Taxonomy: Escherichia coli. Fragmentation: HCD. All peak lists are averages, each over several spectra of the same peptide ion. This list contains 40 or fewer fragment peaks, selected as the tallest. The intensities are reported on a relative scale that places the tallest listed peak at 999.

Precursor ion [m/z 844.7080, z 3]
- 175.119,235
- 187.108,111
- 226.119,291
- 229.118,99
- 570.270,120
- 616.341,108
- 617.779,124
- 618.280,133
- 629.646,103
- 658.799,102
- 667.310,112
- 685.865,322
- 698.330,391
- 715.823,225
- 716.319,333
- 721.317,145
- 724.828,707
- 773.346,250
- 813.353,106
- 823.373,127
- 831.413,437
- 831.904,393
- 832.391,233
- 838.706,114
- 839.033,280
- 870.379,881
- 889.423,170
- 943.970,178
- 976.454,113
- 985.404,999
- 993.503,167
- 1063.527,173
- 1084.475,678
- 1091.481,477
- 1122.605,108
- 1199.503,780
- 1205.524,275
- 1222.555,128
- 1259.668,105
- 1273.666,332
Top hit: VDGLH[Carbamidomethyl]YFSDNKDVDGDQTYMR
Reliability: more likely than not, 75%
Next best: VD[Carbamidomethyl]GLHYFSDNKDVDGDQTYMR (less likely, 15%); [Carbamidomethyl]-VDGLHYFSDNKDVDGDQTYMR (less likely, 5%)
The doubt is over which residue is modified.
Taxon: Escherichia coli
What each peak is for the leading candidate: y1 = 175.119, a2 = 187.108, y4 = 570.270, b11-NH3^2 = 658.799, b11^2 = 667.310, y5 = 698.330, b12-H2O^2 = 715.823, b12-NH3^2 = 716.319, y12^2 = 721.317, b12^2 = 724.828, y19^3 = 773.346, y6 = 813.353, prec-H2O^3 = 838.706, prec-NH3^3 = 839.033, y7 = 870.379, b7 = 889.423, b8 = 976.454, y8 = 985.404, y9 = 1084.475, b9 = 1091.481, y10 = 1199.503, b10 = 1205.524